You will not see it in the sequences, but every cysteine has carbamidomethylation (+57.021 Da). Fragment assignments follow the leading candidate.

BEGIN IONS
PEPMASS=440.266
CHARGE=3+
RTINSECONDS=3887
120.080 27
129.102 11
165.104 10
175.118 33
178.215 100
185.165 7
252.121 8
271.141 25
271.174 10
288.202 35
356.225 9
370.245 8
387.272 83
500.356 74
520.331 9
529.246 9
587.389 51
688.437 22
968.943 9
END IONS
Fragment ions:
175.118,y1 +R
288.202,y2 +L
387.272,y3 +V
500.356,y4 +L
587.389,y5 +S
688.437,y6 +T
356.225,b2 +IK[GG]
271.174,y2-NH3
370.245,y3-NH3
120.080,imm. F
Rank 1: IK[GG]FQTSLVLR
Assignment confidence: near certain, 99%
Runners-up: none
Modified residues: a diglycine remnant of ubiquitin on K2
Chemical formula: C60H103N17O16
Calculated mass: 1317.7769 Da
Share of listed intensity explained: 65%
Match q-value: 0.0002
Protein's organism: Homo sapiens
Precursor neutral mass: 1317.776 Da
Stretches of unproven order: I1-K2, F3-Q4

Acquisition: Source species: Homo sapiens. The sample: strain: HEK293T; material: cells; extract: K-ε-GG ubiquitin remnant peptide enrichment. The peptides result from digestion with trypsin. Data were collected with HCD fragmentation on Orbitrap Fusion Lumos.